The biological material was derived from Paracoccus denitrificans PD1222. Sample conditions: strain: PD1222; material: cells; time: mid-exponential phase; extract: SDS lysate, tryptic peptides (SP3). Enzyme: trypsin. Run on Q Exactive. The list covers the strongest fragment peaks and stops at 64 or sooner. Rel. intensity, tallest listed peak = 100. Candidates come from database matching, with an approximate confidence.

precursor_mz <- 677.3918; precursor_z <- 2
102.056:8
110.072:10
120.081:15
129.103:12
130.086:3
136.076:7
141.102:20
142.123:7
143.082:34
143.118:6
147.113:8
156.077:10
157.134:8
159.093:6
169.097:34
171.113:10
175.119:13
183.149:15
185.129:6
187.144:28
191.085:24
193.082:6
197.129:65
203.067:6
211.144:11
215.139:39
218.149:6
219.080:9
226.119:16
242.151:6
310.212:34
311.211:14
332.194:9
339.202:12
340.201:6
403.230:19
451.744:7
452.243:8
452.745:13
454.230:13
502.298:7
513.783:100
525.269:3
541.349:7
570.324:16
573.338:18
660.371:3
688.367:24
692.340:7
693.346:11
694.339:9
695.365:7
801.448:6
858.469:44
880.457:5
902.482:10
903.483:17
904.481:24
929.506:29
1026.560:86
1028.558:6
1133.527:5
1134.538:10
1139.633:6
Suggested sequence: LTLPAGLDAVANAK
ID confidence: secure
Modified residues: none | Chemical formula: C60H104N16O19 | Mass error: +2.0 ppm | Intensity explained: 67% | Cleavages seen: 12 of 13 | Taxon: Paracoccus denitrificans | Order not shown by the fragments: L1-T2
Explained peaks:
147.113 y1
218.149 y2
332.194 y3
403.230 y4
502.298 y5
573.338 y6
688.367 y7
801.448 y8
858.469 y9
929.506 y10
1026.560 y11
513.783 y11++
1139.633 y12
570.324 y12++
215.139 b2
129.103 y1-H2O
130.086 y1-NH3
197.129 b2-H2O
310.212 b3-H2O
187.144 a2
141.102 internal PA-CO
143.118 internal GL-CO
169.097 internal PA
171.113 internal GL
183.149 internal LP-CO
211.144 internal LP
226.119 internal PAG
242.151 internal AGL
339.202 internal LPAG
454.230 internal PAGLD
525.269 internal PAGLDA